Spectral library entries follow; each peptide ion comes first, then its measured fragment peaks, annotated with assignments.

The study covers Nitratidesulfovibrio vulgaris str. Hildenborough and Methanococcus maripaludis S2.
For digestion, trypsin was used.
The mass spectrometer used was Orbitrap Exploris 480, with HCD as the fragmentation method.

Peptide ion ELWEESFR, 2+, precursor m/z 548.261
[
102.0554 : 11 a1
104.0534 : 4
120.0810 : 17 Imm-F
129.1025 : 27
130.0654 : 6
130.0864 : 5
132.0809 : 4
136.0758 : 9
141.0658 : 7
141.1028 : 4
147.1134 : 11
158.0938 : 3 y1-NH3
159.0769 : 10
159.0919 : 82 Imm-W
170.0607 : 12
175.1194 : 11 y1
187.0678 : 9
187.0900 : 12
197.1288 : 17
215.1395 : 64 a2
225.1247 : 6 b2-H2O
226.1196 : 3
243.1349 : 12 b2
260.1977 : 5
288.1366 : 4 int WE-CO
294.1819 : 3
299.1031 : 8
300.1674 : 3
316.1292 : 10 int WE
322.1866 : 6 y2
409.2205 : 30 y3
409.6777 : 9
411.2042 : 11 b3-H2O
418.6827 : 28 y6-NH3 2+
427.1969 : 5 y6 2+
483.2697 : 4
491.7834 : 19
520.2474 : 7 y4-H2O
538.2626 : 62 y4
540.2479 : 3 b4-H2O
542.9603 : 3
613.3334 : 4
628.4066 : 4
631.2911 : 3
649.2953 : 19 y5-H2O
665.3895 : 4
666.3947 : 8
667.3054 : 99 y5
684.3750 : 3
718.3794 : 3
722.3130 : 3
735.3954 : 3
757.4394 : 3
758.4080 : 4
769.4606 : 5
794.4299 : 5
795.4324 : 11
798.4152 : 7
836.3778 : 3
853.3857 : 100 y6
868.5020 : 3
885.5070 : 4
908.5213 : 10
966.4682 : 4 y7
]
Est. probability: 0.99

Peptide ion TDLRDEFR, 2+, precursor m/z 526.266
[
102.0556 : 1 Imm-E
110.0719 : 1
112.0874 : 1 Imm-R-NH3
115.0870 : 1
120.0812 : 10 Imm-F
129.1027 : 2
136.0762 : 3
147.1133 : 1
158.0930 : 3 y1-NH3
175.1197 : 7 y1
189.0873 : 1 a2
217.0820 : 3 b2
234.1460 : 2
247.1089 : 3
253.1667 : 1
265.1192 : 2
288.2033 : 1
305.1618 : 1 y2-NH3
322.1887 : 17 y2
333.6891 : 1
378.1294 : 1
381.2138 : 1
385.2206 : 2 int DLR
409.7130 : 3 y6-NH3 2+
418.2260 : 100 y6 2+
451.2319 : 6 y3
486.2692 : 3 b4
496.2429 : 2
504.2509 : 6
508.7458 : 2
514.2648 : 6 int LRDE
517.2601 : 2 parent-H2O 2+
517.7527 : 4 parent-NH3 2+
529.3120 : 2
566.2593 : 6 y4
601.2952 : 4 b5
611.2704 : 4
661.3334 : 2
679.3544 : 2
702.3445 : 3 a6
705.3335 : 4 y5-NH3
730.3396 : 10 b6
751.3865 : 2
758.3364 : 3
808.4229 : 1
818.4188 : 4 y6-NH3
849.4108 : 1 a7
850.4534 : 1
877.4107 : 3 b7
895.4233 : 2
933.4474 : 3 y7-NH3
]
Est. probability: 0.99

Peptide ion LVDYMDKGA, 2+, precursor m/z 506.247
[
101.0058 : 14
104.0530 : 17 Imm-M
104.9830 : 3
110.0714 : 6
120.0809 : 13
129.1024 : 56
130.0867 : 3
132.9779 : 4
136.0759 : 13 Imm-Y
143.1182 : 4
147.0770 : 2 y2
147.1127 : 8
150.9886 : 5
171.1136 : 3
175.1196 : 5
180.1024 : 3
185.1651 : 100 a2
201.1062 : 3
206.1004 : 3
209.0937 : 2
213.0878 : 2
213.1599 : 24 b2
226.1189 : 10
237.0921 : 3
244.1297 : 23 int DK
249.1609 : 2
251.0156 : 2
251.1037 : 11 int DY-CO
251.1268 : 4
270.1824 : 5
275.1726 : 19 y3
275.2098 : 3
279.0970 : 20 int DY
303.1779 : 3
322.6811 : 16
328.1871 : 10 b3
357.1623 : 3
371.1215 : 2
375.1705 : 10 int MDK
378.1672 : 4 int VDY
390.1990 : 19 y4
410.1398 : 7 int DYM
416.2619 : 8
496.7684 : 2
521.2392 : 17 y5
525.1639 : 12 int DYMD
538.2332 : 3 int YMDK
547.3051 : 7
614.4360 : 2
619.3293 : 5
635.2533 : 3
644.3560 : 34
653.2598 : 4
684.3022 : 21 y6
692.2729 : 4
692.8605 : 5
710.2853 : 8
752.3288 : 2
765.4466 : 2
781.3110 : 5
799.3303 : 60 y7
862.3917 : 9
894.3646 : 11
898.3984 : 14 y8
]
Est. probability: 0.99

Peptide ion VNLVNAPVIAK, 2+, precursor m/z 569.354
[
110.0714 : 14
120.0810 : 100
129.1025 : 95 y1-H2O
130.0866 : 9 y1-NH3
136.0759 : 10
147.1127 : 18 y1
166.0615 : 13
169.0977 : 9
175.1199 : 12
185.1653 : 11
186.1240 : 11 a2
197.0924 : 10 b2-NH3
197.1290 : 9
197.1653 : 7
200.1399 : 13 y2-H2O
201.1235 : 19 y2-NH3
204.1349 : 14
213.1608 : 6
214.1191 : 94 b2
218.1507 : 10 y2
219.1497 : 65
228.1338 : 8
229.1180 : 9
247.1442 : 14
257.1395 : 13
268.1080 : 15
282.1815 : 9
285.1345 : 33
305.1828 : 14
310.1764 : 8 b3-NH3
327.2038 : 45 b3
331.2347 : 11 y3
362.1717 : 15
381.2544 : 24
406.2308 : 20
495.2946 : 8
502.2869 : 13
527.3558 : 36 y5
531.2833 : 15
541.2368 : 14
541.3441 : 7
544.2590 : 9
552.3163 : 20
560.3118 : 9
560.8064 : 12
598.3962 : 18 y6
616.3367 : 20
667.3430 : 14
672.8786 : 13
695.4078 : 7 y7-NH3
712.4374 : 91 y7
713.4497 : 18
730.3907 : 28
747.3992 : 6
780.4262 : 19
811.5080 : 60 y8
853.4329 : 45
862.4285 : 9
895.4545 : 46
924.5963 : 32 y9
933.4690 : 26
1008.5378 : 33
1038.6272 : 7 y10
1061.5645 : 13
]
Est. probability: 0.99

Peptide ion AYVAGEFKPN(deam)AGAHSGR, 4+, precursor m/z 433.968
[
101.0715 : 5 int AG-CO
102.0553 : 6 Imm-E
110.0718 : 14 Imm-H
120.0813 : 15 Imm-F
129.0662 : 9 int AG
129.1028 : 73
136.0762 : 100 Imm-Y
143.1185 : 30 int VA-CO
147.1136 : 8
159.0766 : 5 int GE-CO
171.1136 : 14 int VA
175.1200 : 10 y1
187.0720 : 7 int GE
207.1137 : 94 a2
228.6198 : 12 y4 2+
235.1078 : 36 b2
235.1441 : 17
237.1245 : 5
244.1670 : 8
258.1096 : 16 int AGE
276.1719 : 26 int FK
292.6499 : 5 y6 2+
319.1736 : 17 y3
328.1687 : 15 y7 2+
334.1833 : 6
348.7067 : 13
377.1807 : 6
384.2277 : 6
385.6830 : 7 y8 2+
390.8936 : 4
405.1744 : 8
418.5436 : 7
425.1922 : 5
443.5523 : 24 y13 3+
446.2357 : 5
456.2346 : 13 y4
467.2313 : 30 y14 3+
469.2802 : 5
498.2568 : 13 y10 2+
500.2530 : 5 y15 3+
508.2784 : 7
517.3048 : 7
527.2708 : 6 y5
543.8071 : 9
559.3509 : 5
571.7913 : 9 y11 2+
584.2923 : 15 y6
585.8341 : 8
623.2931 : 5
636.3127 : 7 y12 2+
637.3156 : 9 y7-H2O
638.3174 : 15
655.3307 : 34 y7
664.3335 : 5
664.8245 : 30 y13 2+
700.3421 : 35 y14 2+
745.3553 : 8
752.3448 : 9 y8-H2O
753.3447 : 19
770.3589 : 22 y8
849.4055 : 6
850.3944 : 4
866.4293 : 10
867.4114 : 93 y9
]
Est. probability: 0.99